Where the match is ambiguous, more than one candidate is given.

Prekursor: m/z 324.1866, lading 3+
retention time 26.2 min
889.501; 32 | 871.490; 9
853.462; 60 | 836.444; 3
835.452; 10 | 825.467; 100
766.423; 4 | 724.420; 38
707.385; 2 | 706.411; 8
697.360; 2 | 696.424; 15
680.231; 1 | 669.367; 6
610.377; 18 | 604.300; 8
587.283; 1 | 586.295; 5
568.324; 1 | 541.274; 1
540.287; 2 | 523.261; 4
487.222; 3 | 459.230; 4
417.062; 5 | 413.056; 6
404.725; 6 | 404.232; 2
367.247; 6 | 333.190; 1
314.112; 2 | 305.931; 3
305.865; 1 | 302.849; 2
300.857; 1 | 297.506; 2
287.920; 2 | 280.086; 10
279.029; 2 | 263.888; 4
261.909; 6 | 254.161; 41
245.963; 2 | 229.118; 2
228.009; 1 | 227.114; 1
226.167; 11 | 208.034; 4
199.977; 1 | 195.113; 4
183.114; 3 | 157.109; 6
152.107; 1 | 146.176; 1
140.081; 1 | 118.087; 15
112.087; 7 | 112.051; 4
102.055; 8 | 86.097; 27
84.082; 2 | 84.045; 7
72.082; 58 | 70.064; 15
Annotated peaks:
- immonium P, 70.064
- immonium V, 72.082
- immonium E-18, 84.045
- immonium L/I, 86.097
- immonium E, 102.055
- immonium R-17, 112.087
- y1, 118.087
- a2, 226.167
- y2-18, 229.118
- b2, 254.161
- b3, 367.247
- internal SRNE, 487.222
- y5-18, 586.295
- y5-17, 587.283
- y5, 604.300
- b5, 610.377
- a6, 696.424
- internal PLSRNE, 697.360
- b6-18, 706.411
- b6, 724.420
- a7, 825.467
- b7-18, 835.452
- b7, 853.462
Hits:
1. RPLSRNEV, probability 99%
Modifications: none
Theoretical neutral mass: 969.5356 Da
Error: +2.5 ppm
Matched intensity: 75%
Bonds covered: 5 of 7
Protein: Outer mitochondrial transmembrane helix translocase (ATAD1, Q8NBU5)
Residues: 9-16
Taxon: Homo sapiens
Observed mass: 969.538 Da

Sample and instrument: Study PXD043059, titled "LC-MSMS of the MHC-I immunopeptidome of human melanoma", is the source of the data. Source species: Homo sapiens. Sample details: extract: MHC class I immunoprecipitated peptides. Which protease was used? None; the peptides were measured undigested. Instrument | orbitrap.